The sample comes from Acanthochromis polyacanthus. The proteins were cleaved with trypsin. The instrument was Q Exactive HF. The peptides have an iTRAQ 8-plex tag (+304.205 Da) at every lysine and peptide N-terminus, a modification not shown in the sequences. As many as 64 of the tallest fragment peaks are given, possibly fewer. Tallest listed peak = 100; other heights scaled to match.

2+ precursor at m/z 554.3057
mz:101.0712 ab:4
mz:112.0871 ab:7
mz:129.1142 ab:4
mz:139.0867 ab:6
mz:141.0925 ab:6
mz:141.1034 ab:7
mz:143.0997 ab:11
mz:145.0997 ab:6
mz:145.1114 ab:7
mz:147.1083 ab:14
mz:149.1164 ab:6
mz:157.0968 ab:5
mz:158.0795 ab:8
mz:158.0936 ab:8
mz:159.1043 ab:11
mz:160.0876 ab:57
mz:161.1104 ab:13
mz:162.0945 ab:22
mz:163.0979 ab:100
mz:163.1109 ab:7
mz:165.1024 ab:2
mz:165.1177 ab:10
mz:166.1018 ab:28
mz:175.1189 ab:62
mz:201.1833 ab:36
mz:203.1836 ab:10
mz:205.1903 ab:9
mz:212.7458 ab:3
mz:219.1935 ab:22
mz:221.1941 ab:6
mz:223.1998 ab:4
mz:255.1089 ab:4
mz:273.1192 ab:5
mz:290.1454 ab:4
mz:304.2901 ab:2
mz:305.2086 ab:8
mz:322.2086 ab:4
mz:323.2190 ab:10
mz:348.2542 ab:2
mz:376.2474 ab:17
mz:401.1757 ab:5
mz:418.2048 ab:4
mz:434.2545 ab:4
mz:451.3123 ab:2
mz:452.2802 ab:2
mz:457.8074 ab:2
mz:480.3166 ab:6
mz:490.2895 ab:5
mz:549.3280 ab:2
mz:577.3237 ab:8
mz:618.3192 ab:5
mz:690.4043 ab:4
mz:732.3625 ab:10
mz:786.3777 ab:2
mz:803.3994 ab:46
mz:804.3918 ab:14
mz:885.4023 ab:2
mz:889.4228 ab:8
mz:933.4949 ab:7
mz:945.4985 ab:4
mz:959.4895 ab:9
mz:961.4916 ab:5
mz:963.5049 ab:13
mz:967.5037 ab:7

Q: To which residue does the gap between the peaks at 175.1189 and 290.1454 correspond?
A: That is a gap of 115.0265, so it matches aspartate (D) (residue mass 115.0269).

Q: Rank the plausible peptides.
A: ANSLQDR
ID confidence: very strong
Next best: n/a

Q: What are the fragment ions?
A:
immonium Q: 101.0712
immonium R-NH3: 112.0871
immonium R: 129.1142
y1-NH3: 158.0936
y1: 175.1189
y2-NH3: 273.1192
y2: 290.1454
a1: 348.2542
b1: 376.2474
y3-NH3: 401.1757
y3: 418.2048
b2: 490.2895
a3: 549.3280
b3: 577.3237
y5: 618.3192
b4: 690.4043
y6: 732.3625
b6: 933.4949

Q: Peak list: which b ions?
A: b1, b2, b3, b4 and b6.